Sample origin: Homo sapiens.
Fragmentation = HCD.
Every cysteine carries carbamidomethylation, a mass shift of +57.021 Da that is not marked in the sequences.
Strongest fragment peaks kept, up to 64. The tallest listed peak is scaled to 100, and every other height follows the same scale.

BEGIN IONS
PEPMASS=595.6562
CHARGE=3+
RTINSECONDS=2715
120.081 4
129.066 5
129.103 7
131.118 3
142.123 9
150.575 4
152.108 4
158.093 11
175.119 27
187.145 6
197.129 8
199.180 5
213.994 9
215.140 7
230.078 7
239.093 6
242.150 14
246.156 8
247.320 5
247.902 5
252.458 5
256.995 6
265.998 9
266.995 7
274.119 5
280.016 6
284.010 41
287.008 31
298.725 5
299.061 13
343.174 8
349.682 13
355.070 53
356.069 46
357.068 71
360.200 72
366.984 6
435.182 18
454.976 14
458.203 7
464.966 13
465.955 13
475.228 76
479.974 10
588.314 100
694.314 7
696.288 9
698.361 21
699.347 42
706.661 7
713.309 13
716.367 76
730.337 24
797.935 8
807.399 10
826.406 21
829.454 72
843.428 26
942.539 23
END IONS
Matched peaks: {"175.119": "y1 +R", "246.156": "y2 +A", "360.200": "y3 +N", "475.228": "y4 +D", "588.314": "y5 +I", "716.367": "y6 +Q", "829.454": "y7 +L", "158.093": "y1-NH3", "343.174": "y3-NH3", "458.203": "y4-NH3", "698.361": "y6-H2O", "699.347": "y6-NH3", "349.682": "y6-H2O(2+)", "230.078": "int(DN)", "242.150": "int(LQ)"}
Interpretation: [Carbamyl]-TIENSRIVLQIDNAR
Match probability: 75%
Next best: [Carbamyl]-TIENSRVILQIDNAR, probability 15%
Two adjacent residues could be the other way round.
Precursor neutral mass: 1783.947 Da